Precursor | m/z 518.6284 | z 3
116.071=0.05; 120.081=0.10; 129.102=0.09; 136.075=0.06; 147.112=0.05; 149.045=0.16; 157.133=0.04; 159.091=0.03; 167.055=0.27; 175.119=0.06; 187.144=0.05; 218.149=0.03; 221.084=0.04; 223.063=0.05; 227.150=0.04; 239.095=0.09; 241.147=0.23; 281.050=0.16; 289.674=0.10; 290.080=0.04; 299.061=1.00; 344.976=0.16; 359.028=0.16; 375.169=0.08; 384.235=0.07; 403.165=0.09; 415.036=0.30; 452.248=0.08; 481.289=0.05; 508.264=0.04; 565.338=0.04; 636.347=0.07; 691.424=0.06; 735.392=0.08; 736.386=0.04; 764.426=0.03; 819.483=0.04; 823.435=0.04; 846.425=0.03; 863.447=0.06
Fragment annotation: 175.12 is y1 | 508.26 is y3 | 735.39 is y5 | 863.45 is y6 | 384.24 is b4 | 481.29 is b5 | 241.15 is b5^2+ | 289.67 is b6^2+ | 691.42 is b7 | 819.48 is b8 | 846.43 is y6-NH3 | 120.08 is b2-NH3^2+ | 159.09 is immonium W
Top candidate: VRGAPPLQVQWFR
Assignment confidence: 99%
Alternatives: none
Monoisotopic mass: 1552.8627 Da
Error: +0.5 ppm
Backbone bonds with an ion: 7 of 12
Source protein: Palladin (PALLD, Q8WX93)
Position in protein: 464-476
Species: Homo sapiens
Neutral mass: 1552.863 Da

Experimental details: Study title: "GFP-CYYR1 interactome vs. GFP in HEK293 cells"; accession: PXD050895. Derived from Homo sapiens. GFP-Trap pull-down from transfected HEK293 lysates, on-bead trypsin/LysC digestion, C18 StageTip desalting; nanoLC (50 cm C18, 91 min gradient) on Q Exactive HF-X, data-dependent top-20 HCD, label-free quantification. The protein sample was treated with trypsin for digestion. Run on Q Exactive HF-X, fragmented with HCD.